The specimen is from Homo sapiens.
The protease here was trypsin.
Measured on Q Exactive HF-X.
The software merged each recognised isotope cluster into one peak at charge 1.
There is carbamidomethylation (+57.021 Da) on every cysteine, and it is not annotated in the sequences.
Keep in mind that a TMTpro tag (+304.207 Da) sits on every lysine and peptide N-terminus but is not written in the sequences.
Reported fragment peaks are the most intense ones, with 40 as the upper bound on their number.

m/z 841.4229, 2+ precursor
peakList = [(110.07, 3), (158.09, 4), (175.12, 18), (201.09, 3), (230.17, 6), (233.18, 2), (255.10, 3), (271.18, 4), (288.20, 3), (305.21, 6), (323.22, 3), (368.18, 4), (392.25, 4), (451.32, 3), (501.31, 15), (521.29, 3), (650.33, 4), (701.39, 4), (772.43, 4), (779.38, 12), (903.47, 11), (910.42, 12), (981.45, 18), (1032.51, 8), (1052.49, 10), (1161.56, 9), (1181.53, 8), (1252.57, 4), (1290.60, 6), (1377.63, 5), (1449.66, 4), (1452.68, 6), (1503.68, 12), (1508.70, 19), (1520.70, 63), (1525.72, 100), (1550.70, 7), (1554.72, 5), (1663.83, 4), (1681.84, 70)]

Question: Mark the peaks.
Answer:
mz,ion
1681.84,p
981.45,b6
175.12,y1
501.31,y5
910.42,b5
779.38,b4
903.47,y9
1052.49,b7
1161.56,y11
1032.51,y10
1181.53,b8
305.21,tag ion
1290.60,y12
772.43,y8
271.18,y2-NH3
1252.57,b9
392.25,b1
701.39,y7
158.09,y1-NH3
650.33,b3
521.29,b2
288.20,y2

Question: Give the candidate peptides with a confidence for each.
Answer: SEEEMAAEAAALR (very high, 99%)

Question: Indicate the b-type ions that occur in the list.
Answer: b1, b2, b3, b4, b5, b6, b7, b8 and b9.

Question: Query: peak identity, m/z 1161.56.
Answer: m/z 1161.56 is identified as y11, representing the last 11 residues (EEMAAEAAALR), charge 1+.

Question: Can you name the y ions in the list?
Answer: y1, y2, y5, y7, y8, y9, y10, y11 and y12.